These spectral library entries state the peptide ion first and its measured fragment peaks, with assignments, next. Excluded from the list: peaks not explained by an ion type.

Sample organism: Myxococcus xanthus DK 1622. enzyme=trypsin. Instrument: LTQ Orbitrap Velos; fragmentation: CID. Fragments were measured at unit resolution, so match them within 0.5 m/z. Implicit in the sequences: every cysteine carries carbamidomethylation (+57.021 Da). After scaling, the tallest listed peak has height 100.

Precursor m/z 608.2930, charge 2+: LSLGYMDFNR
Mz: 173.19 | abundance: 15 | ann: a2
Mz: 296.43 | abundance: 15 | ann: b3-H2O
Mz: 436.28 | abundance: 24 | ann: y3
Mz: 506.35 | abundance: 22 | ann: a5
Mz: 508.51 | abundance: 77 | ann: y8(2+)
Mz: 534.34 | abundance: 39 | ann: b5
Mz: 551.26 | abundance: 75 | ann: y4
Mz: 552.33 | abundance: 24 | ann: y4 M+1
Mz: 599.20 | abundance: 72 | ann: precursor-H2O(2+)
Mz: 682.36 | abundance: 100 | ann: y5
Mz: 845.58 | abundance: 26 | ann: y6
Mz: 846.62 | abundance: 15 | ann: y6 M+1
Mz: 902.52 | abundance: 79 | ann: y7
Mz: 903.61 | abundance: 21 | ann: y7 M+1
Mz: 1015.69 | abundance: 24 | ann: y8
ID confidence: high